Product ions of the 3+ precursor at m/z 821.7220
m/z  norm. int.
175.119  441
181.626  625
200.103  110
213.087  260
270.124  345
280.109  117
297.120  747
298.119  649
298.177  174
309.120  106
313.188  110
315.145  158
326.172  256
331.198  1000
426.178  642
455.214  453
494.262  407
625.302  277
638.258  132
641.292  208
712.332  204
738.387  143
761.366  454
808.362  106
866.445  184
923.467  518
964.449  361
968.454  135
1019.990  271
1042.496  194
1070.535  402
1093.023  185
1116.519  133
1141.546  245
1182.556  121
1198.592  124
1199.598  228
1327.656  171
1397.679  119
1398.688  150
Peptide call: [Gln->pyro-Glu]-QWQPDIEWAQQFGGAIMYPSK
Assignment confidence: 0.99
Also possible: none close
PTMs: cyclisation to pyroglutamate on the N-terminus
Calculated monoisotopic mass: 2462.1365 Da
Share of listed intensity explained: 60%
Bond coverage: 12 of 20
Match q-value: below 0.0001
Precursor neutral mass: 2462.144 Da
Peak labels: 331.20 -> y3, 494.26 -> y4, 625.30 -> y5, 738.39 -> y6, 866.45 -> y8, 923.47 -> y9, 1070.54 -> y10, 1198.59 -> y11, 1397.68 -> y13, 298.12 -> b2, 426.18 -> b3, 638.26 -> b5, 313.19 -> y3-H2O, 280.11 -> b2-H2O, 270.12 -> a2, 200.10 -> AQ internal, 213.09 -> PD internal, 315.15 -> WQ internal, 326.17 -> PDI internal, 455.21 -> PDIE internal, 641.29 -> PDIEW internal, 712.33 -> PDIEWA internal, 1398.69 -> y13 M+1

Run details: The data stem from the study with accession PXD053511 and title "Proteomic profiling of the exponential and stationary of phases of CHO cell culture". Sample organism: Cricetulus griseus. Cells treated briefly with cycloheximide, pelleted, RIPA lysis with sonication, semi-automated SP3 tryptic digestion; nano-LC C18 (50 cm PepMap) 140 min gradient, Orbitrap Eclipse positive-mode DDA with HCD, Orbitrap MS2. Sample details: strain: CHO-K1GS (non-antibody producing); material: cell pellet; medium: CD FortiCHO with 4 mM L-glutamine; treatment: cycloheximide before harvest; dose: 100 µg/ml for 5 min; time: 96 h (exponential phase). Enzyme: trypsin. These are HCD spectra acquired on Orbitrap Eclipse.